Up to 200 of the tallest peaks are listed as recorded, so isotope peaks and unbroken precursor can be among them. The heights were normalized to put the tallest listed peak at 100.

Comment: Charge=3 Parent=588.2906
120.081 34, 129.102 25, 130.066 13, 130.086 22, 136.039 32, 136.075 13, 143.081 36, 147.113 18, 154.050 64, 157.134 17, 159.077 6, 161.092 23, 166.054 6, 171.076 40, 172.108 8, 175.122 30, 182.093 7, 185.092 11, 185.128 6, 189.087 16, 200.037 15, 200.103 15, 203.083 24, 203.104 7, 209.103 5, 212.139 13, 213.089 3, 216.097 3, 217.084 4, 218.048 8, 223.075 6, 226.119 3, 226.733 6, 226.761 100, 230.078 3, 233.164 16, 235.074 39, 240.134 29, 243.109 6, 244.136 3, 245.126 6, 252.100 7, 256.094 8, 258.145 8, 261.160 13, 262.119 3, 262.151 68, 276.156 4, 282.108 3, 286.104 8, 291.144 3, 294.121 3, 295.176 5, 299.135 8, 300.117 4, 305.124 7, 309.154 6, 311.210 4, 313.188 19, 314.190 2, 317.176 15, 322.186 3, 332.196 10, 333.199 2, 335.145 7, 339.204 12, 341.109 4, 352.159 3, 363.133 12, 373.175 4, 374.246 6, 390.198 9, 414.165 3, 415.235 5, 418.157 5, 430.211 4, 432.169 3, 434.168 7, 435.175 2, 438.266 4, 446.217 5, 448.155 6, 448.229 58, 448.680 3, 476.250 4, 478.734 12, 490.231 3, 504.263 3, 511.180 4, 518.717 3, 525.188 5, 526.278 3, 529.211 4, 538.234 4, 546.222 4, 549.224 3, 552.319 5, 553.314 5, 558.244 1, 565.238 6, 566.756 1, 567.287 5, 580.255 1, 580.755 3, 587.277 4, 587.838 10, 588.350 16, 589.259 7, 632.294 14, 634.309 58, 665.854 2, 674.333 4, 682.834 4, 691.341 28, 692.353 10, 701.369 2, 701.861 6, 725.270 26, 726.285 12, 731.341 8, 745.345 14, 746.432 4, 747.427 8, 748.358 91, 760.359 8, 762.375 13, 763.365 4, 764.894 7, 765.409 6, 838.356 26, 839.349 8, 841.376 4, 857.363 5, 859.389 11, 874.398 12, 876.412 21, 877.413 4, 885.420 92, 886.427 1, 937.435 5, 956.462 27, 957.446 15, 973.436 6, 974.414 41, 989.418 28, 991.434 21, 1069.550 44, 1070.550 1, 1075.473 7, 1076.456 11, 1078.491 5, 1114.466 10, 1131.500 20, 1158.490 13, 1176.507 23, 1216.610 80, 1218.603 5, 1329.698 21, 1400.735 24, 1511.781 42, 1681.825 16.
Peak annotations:
120.08 imm(F)
129.10 y1-18
130.07 y2-17^2+
130.09 y1-17
147.11 y1
171.08 b2-64
235.07 b2
258.15 y2-18
276.16 y2
299.14 b3-64
313.19 int(QAI)
314.19 int(QAI) isotope
322.19 int(LAH)
332.20 int(AIF)
333.20 int(AIF) isotope
335.15 a3
363.13 b3
373.18 y3-17
374.25 int(IFL)
390.20 y3
434.17 b4
435.18 b4 isotope
478.73 y9^2+
526.28 y10-18^2+
691.34 y6
692.35 y13-17^2+
731.34 y7-17
748.36 y7
764.89 y14^2+
885.42 y8
886.43 y8 isotope
956.46 y9
1069.55 y10
1070.55 y10 isotope
1216.61 y11
1329.70 y12
1400.74 y13
1511.78 y14-17
Putative peptide: SM[+15.9949]QAIFLAHGPGFNEK
P(correct): 99%
Mods: oxidation on M2 | Molecular formula: C79H119N21O23S | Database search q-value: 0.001 | Protein match: BATXPDE1 (A0A1L8D6B7) | Measured neutral mass: 1761.850 Da

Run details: Venoms from five sympatric pit viper species (Bothrocophias hyoprora, Bothrops taeniatus, Bothrops bilineatus smaragdinus, Bothrops brazili, Bothrops atrox) collected in the wild in the Amazon rainforest were compared. The aim was to see whether venom composition relates to arboreal versus terrestrial habitat or to species dispersal. Venom gland transcriptomes served as the database for shotgun proteomics of venoms pooled per species, each injected three times. Pooled venom per species (30 µg) reduced, alkylated, FASP trypsin digestion, StageTip C18 desalting; 100 ng injected in triplicate on PepMap Neo C18 nanoLC, Orbitrap Exploris 480, positive DDA top-20 HCD. Proteins were cut into peptides with trypsin. MS/MS acquired on Orbitrap Exploris 480.